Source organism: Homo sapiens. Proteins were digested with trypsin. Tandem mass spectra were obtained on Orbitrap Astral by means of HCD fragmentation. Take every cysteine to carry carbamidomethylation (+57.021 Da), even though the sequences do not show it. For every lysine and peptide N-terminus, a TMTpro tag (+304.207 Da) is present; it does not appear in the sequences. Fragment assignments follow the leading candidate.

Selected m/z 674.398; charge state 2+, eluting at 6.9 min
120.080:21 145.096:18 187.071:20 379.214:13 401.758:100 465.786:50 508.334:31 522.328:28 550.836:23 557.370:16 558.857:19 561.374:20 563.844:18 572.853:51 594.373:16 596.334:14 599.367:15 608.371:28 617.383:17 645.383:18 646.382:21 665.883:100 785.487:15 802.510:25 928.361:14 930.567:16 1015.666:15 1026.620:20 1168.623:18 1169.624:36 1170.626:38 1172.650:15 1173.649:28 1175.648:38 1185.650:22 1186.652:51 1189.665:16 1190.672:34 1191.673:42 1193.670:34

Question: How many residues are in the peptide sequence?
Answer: It contains 9 residues.

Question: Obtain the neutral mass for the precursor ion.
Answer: Evaluating 2 × (m/z − 1.00728) gives 1346.781 Da.

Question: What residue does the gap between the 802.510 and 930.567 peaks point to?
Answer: The separation is 128.057, consistent with glutamine (Q) at residue mass 128.059.

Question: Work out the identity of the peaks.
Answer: y(2)-NH3 at 187.07, b(4)++ at 401.76, b(5)++ at 465.79, b(6)++ at 522.33, b(2)-NH3 at 557.37, b(7)-H2O++ at 563.84, b(7)++ at 572.85, b(8)-H2O++ at 599.37, b(8)++ at 608.37, prec-NH3++ at 665.88, b(4)-NH3 at 785.49, b(4) at 802.51, b(5) at 930.57, b(6)-NH3 at 1026.62

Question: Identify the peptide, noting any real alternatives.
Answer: LRLDQLTAN (very likely)

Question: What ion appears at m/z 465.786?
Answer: The signal at m/z 465.786 corresponds to b(5)++, namely the first 5 residues (LRLDQ), charge 2+.